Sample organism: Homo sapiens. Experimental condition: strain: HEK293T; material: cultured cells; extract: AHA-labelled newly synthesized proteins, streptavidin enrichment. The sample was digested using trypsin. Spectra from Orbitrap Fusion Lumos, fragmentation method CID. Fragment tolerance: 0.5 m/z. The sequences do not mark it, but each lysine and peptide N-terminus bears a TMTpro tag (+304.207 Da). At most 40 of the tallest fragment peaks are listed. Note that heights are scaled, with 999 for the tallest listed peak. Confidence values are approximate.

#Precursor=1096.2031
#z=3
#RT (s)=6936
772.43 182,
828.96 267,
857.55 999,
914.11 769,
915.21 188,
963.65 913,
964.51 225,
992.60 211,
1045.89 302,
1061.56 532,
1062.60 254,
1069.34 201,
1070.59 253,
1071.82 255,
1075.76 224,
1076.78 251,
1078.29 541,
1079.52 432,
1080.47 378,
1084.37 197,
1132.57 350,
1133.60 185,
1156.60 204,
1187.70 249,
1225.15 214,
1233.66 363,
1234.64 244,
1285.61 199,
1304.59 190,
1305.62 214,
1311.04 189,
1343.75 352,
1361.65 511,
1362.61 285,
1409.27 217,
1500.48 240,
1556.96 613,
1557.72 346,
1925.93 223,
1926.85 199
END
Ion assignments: 1061.56: y9 | 1132.57: y10 | 1233.66: y11 | 1304.59: y12 | 1361.65: y13 | 1156.60: b8 | 1285.61: b9 | 772.43: b11^2+ | 828.96: b12^2+ | 857.55: b13^2+ | 914.11: b14^2+ | 1925.93: b15 | 963.65: b15^2+ | 1078.29: b18^2+ | 1343.75: b23^2+ | 1500.48: b26^2+ | 1556.96: b27^2+ | 1069.34: b18-H2O^2+ | 1062.60: y9 isotope | 1133.60: y10 isotope | 1234.64: y11 isotope | 1362.61: y13 isotope | 1926.85: b15 isotope
Top hit: NTSSETTMEEELGLVGATADDTEAELIR (90%)
Molecular formula: C129[13C]7H225N33[15N]2O56S; Mass error: +4.4 ppm; Intensity explained: 67%; Cleavages seen: 14 of 27; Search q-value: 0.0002; Observed mass: 3285.587 Da